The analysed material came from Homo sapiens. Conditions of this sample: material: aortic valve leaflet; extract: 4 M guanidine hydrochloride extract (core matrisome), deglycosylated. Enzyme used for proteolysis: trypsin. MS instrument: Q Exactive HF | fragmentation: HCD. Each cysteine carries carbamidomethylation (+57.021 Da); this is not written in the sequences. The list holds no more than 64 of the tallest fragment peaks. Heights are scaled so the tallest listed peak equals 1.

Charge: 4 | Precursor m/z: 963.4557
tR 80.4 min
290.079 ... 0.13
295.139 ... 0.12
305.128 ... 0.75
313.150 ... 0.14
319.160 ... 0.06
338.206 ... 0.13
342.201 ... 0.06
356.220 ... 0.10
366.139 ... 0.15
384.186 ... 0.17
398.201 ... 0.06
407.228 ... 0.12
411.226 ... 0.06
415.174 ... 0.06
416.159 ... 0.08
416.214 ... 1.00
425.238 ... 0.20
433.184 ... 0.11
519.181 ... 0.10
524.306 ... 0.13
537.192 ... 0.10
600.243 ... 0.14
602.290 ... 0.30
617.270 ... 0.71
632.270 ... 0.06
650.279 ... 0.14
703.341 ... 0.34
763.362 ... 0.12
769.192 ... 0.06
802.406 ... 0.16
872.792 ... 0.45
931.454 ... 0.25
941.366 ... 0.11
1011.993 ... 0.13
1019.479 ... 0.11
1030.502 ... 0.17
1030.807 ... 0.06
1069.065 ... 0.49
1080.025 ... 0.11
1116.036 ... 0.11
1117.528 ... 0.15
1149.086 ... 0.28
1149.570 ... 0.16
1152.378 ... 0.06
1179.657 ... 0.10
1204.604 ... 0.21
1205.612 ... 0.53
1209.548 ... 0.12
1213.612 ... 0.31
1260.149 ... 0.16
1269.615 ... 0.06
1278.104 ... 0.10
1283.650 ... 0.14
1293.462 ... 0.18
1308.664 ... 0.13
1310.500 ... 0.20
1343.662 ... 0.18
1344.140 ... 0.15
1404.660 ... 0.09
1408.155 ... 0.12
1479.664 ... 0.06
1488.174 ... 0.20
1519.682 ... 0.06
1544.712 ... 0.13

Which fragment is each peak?
319.160 [y3], 416.214 [y4], 602.290 [y5], 703.341 [y6], 802.406 [y7], 931.454 [y8], 1030.502 [y9], 1204.604 [y11], 1404.660 [y13], 1519.682 [y14], 1080.025 [y20^2], 1213.612 [y23^2], 1278.104 [y24^2], 1343.662 [y25^2], 1408.155 [y26^2], 1488.174 [y27^2], 1544.712 [y28^2], 342.201 [b3], 763.362 [b8], 398.201 [y4-H2O], 1269.615 [y24-NH3^2], 1479.664 [y27-NH3^2]

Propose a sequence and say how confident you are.
IIDGGSGYLCEMEPVAHFGLGKDEASSVEVTWPDGK, 0.99

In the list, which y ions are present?
y3, y4, y5, y6, y7, y8, y9, y11, y13, y14, y20, y23, y24, y25, y26, y27 and y28.

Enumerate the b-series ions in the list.
b3 and b8.

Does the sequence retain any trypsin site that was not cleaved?
The chain stayed uncut after K22, which makes 1.